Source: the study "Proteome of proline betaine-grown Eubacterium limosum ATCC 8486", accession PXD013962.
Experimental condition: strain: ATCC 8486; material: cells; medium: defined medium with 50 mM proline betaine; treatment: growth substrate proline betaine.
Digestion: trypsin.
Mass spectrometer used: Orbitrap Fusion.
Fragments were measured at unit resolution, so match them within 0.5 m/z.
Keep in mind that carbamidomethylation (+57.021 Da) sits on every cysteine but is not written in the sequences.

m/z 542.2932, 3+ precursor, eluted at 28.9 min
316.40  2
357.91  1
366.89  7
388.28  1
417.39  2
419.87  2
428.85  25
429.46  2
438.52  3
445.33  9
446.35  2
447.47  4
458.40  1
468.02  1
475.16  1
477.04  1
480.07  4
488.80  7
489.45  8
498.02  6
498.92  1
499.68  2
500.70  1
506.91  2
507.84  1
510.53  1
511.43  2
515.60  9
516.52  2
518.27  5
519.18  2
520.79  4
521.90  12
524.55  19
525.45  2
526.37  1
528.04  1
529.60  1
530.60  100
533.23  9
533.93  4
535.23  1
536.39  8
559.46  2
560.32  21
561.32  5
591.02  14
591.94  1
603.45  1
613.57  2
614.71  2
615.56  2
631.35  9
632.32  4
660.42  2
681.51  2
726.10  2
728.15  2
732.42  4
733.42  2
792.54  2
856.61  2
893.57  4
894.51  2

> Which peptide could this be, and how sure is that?
LSLHLDLTTADGNVR
Chance of being right: 99%

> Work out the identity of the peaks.
560.32  y5
524.55  b10-H2O(2+)
591.02  b11(2+)
445.33  y4
631.35  y6
533.23  b10(2+)
366.89  y7(2+)
498.02  b9(2+)
561.32  y5 13C
732.42  y7
447.47  b8(2+)
893.57  b8
632.32  y6 13C
894.51  b8 13C
446.35  y4 13C
733.42  y7 13C

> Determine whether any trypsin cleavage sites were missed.
Missed sites: 0.